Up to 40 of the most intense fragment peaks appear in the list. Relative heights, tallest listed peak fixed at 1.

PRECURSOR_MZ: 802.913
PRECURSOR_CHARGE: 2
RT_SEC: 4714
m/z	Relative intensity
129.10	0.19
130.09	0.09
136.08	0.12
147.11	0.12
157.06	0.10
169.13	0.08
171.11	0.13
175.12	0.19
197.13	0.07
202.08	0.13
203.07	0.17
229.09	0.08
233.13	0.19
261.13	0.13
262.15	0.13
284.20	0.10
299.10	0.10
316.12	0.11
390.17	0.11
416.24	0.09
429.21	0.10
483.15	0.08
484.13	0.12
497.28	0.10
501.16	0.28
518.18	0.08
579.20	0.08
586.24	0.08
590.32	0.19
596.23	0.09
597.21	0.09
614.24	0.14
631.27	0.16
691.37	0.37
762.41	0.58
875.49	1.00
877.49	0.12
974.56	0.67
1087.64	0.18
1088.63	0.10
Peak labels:
m/z 175.12: y1
m/z 262.15: y2
m/z 590.32: y5
m/z 691.37: y6
m/z 762.41: y7
m/z 875.49: y8
m/z 974.56: y9
m/z 1087.64: y10
m/z 203.07: b2
m/z 518.18: b5
m/z 631.27: b6
m/z 501.16: b5-NH3
m/z 614.24: b6-NH3
m/z 202.08: int. SN
m/z 229.09: int. NN
m/z 284.20: int. VLA
m/z 316.12: int. SNN
m/z 429.21: int. SNNL
Candidate: SDSNNLVLATSQISR 99%
Modified residues: none | Molecular formula: C65H113N21O26 | Monoisotopic mass: 1603.8166 Da | Backbone bonds with an ion: 9 of 14 | Observed mass: 1603.811 Da

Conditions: Peptides were generated by digestion with trypsin. Instrument: Q Exactive; fragmentation: HCD.